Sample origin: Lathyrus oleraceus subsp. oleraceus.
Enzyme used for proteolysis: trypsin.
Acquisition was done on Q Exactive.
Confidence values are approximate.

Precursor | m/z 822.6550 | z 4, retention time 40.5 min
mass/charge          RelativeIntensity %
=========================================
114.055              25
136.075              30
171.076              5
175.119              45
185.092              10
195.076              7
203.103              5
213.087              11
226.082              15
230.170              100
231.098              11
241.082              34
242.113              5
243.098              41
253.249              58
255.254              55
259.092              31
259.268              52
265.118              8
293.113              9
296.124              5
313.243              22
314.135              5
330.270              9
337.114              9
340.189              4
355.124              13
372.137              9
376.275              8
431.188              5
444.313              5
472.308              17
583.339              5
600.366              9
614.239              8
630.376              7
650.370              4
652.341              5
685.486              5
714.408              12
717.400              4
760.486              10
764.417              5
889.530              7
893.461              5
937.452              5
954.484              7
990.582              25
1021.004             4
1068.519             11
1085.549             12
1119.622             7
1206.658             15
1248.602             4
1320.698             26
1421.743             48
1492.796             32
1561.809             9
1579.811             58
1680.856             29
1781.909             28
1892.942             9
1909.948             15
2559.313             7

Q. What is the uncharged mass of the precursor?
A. 3286.591 Da, found by subtracting 1.00728 from the m/z and multiplying the difference by 4.

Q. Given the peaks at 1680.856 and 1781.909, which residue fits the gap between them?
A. The spacing of 101.053 matches threonine (T), whose residue mass is 101.048.

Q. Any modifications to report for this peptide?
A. Yes, record acetylation on the N-terminus, a TMT 6/10/11-plex tag on K7 and a TMT 6/10/11-plex tag on K22.

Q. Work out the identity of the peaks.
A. {"175.12": "y1", "760.49": "y4", "889.53": "y5", "990.58": "y6", "1119.62": "y7", "1206.66": "y8", "1320.70": "y9", "1421.74": "y10", "1492.80": "y11", "1579.81": "y12", "1680.86": "y13", "1781.91": "y14", "114.06": "b1", "243.10": "b2", "372.14": "b3", "614.24": "b5", "1085.55": "b7", "1248.60": "b8", "630.38": "y3-NH3", "652.34": "y9-NH3^2+", "1561.81": "y12-H2O", "1892.94": "y15-H2O", "1068.52": "b7-NH3", "185.09": "TT-H2O internal", "203.10": "TT internal", "213.09": "ET-H2O internal", "231.10": "ET internal", "241.08": "EE-H2O internal", "259.09": "EE internal", "265.12": "YE-CO internal", "293.11": "YE internal", "444.31": "NK(tmt)-CO internal", "472.31": "NK(tmt) internal", "600.37": "QNK(tmt) internal", "650.37": "K(tmt)YE internal", "714.41": "NQNK(tmt) internal", "764.42": "NK(tmt)YE internal", "136.08": "imm. Y", "230.17": "intact tag"}

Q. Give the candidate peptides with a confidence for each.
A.
1. (ac)-AEENQNK(tmt)YEETTSATNSETEIK(tmt)DR, probability 99%

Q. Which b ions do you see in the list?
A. b1, b2, b3, b5, b7 and b8.

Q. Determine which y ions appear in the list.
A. y1, y4, y5, y6, y7, y8, y9, y10, y11, y12, y13 and y14.

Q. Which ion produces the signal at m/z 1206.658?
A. m/z 1206.658 is labelled y8, which refers to the last 8 residues (SETEIKDR), charge 1+.